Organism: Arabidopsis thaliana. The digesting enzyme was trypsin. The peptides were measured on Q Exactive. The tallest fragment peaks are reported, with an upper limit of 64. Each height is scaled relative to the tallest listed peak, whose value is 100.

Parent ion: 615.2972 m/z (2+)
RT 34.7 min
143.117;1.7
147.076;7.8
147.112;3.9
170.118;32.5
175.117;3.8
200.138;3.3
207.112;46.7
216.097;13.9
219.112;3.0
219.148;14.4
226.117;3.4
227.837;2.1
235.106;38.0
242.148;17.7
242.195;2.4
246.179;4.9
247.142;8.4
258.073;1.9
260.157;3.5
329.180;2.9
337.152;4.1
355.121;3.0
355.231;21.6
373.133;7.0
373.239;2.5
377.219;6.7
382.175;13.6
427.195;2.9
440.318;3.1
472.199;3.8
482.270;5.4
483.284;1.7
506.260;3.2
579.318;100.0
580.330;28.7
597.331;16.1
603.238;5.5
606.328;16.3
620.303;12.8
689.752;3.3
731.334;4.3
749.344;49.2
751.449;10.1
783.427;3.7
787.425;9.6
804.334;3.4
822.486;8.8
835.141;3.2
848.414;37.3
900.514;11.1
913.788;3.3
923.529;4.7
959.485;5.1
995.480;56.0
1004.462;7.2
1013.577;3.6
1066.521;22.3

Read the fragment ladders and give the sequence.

The precursor has m/z 615.2972 and charge 2+, which gives a neutral mass of 1228.580 Da.

Reading the y ions from the C-terminus, with water plus a proton (19.018) as the start:
y1 147.112: +128.094 = K
y2 246.179: +99.067 = V
y3 377.219: +131.040 = M
y4 506.260: +129.041 = E
y5 620.303: +114.043 = N
y6 749.344: +129.041 = E
y7 848.414: +99.070 = V
y8 995.480: +147.066 = F
y9 1066.521: +71.041 = A
The last y ion falls 163.07 short of MH+, which corresponds to Y

The b-ion series, read from the N-terminus, with a start of 1.007 (one proton):
b2 235.106: +234.099 = tentatively A + Y, or F + S, or H + P, order unknown
b3 382.175: +147.069 = F

The matched peptide is YAFVENEMVK, calculated mass 1228.580 Da.

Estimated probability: 0.99
Peak annotations:
m/z 147.112: y1
m/z 207.112: a2
m/z 219.112: internal AF
m/z 219.148: internal FV-CO
m/z 235.106: b2
m/z 246.179: y2
m/z 247.142: internal FV
m/z 355.121: internal ENE-H2O
m/z 373.133: internal ENE
m/z 377.219: y3
m/z 382.175: b3
m/z 472.199: internal VENE
m/z 506.260: y4
m/z 620.303: y5
m/z 731.334: y6-H2O
m/z 749.344: y6
m/z 848.414: y7
m/z 995.480: y8
m/z 1066.521: y9